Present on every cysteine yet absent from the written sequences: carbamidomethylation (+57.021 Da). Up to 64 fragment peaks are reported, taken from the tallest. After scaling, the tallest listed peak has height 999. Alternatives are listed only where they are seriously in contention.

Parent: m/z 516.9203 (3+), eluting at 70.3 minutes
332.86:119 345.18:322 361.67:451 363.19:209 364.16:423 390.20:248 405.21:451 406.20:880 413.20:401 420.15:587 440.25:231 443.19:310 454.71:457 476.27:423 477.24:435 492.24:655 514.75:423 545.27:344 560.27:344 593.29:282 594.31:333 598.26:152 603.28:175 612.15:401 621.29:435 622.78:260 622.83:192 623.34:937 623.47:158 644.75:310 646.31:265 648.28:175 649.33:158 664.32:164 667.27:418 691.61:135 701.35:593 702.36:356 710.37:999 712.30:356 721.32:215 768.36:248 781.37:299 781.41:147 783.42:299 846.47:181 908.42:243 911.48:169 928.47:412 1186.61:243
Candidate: FSEKEFASFLESK, very likely, 90%
Modified residues: none
Molecular formula: C72H105N15O23
Calculated monoisotopic mass: 1547.7508 Da
Explained intensity: 40%
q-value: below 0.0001
Source protein: Phenylacetate-CoA ligase (SAMN05444388_101906, A0A1M5HL63)
Residues: 29-41
Taxon: Flavobacterium johnsoniae
Observed mass: 1547.739 Da
Order not shown by the fragments: S2-K4, E11-K13
Peak annotations: 363.19 is y3 | 390.20 is int. FLE | 405.21 is int. KEF | 454.71 is b8-H2O 2+ | 476.27 is y4 | 492.24 is b4 | 593.29 is a5 | 603.28 is b5-H2O | 621.29 is b5 | 623.34 is y5 | 701.35 is y12 2+ | 710.37 is y6 | 768.36 is b6 | 781.41 is y7 | 908.42 is b8-H2O | 928.47 is y8

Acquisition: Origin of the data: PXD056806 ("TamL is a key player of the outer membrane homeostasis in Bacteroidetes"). The material is from Flavobacterium johnsoniae. Conditions of this sample: medium: CYE medium. Enzymatic digestion was performed using trypsin. For these measurements the instrument was timsTOF Pro.